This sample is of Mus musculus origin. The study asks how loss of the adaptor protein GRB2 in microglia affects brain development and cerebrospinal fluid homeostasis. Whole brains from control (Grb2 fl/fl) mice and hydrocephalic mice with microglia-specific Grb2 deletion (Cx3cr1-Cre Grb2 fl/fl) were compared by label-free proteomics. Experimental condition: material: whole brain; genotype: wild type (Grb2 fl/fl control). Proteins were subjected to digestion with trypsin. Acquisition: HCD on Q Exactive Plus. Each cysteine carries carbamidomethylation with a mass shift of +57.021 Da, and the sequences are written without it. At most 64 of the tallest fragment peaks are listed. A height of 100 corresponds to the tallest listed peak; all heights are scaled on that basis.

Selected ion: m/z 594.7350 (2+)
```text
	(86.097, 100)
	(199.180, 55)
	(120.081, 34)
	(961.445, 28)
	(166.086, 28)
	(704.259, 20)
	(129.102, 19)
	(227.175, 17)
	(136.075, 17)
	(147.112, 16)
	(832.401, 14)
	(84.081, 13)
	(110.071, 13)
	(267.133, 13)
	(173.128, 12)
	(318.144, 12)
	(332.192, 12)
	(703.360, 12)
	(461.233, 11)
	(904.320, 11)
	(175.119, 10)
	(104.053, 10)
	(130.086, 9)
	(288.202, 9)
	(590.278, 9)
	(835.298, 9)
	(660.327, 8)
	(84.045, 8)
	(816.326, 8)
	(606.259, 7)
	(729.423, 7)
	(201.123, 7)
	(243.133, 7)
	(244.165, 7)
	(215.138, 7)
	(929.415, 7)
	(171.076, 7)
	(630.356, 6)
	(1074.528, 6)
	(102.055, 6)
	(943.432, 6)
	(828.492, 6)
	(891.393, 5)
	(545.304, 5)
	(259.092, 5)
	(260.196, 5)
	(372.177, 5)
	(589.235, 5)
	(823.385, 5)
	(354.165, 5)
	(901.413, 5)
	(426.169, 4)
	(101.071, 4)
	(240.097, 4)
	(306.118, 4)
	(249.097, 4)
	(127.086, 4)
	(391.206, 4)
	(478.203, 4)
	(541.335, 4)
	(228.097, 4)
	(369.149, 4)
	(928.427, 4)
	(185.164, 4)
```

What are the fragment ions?
104.053 [immonium M], 110.071 [immonium H], 120.081 [immonium F], 136.075 [immonium Y], 166.086 [y1], 267.133 [y2], 354.165 [y3], 369.149 [b4], 426.169 [b5], 589.235 [b6], 704.259 [b7], 835.298 [b8], 904.320 [b9-H2O]

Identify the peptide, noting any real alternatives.
SGSHGYDMSTF 99%

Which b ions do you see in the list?
b4, b5, b6, b7 and b8.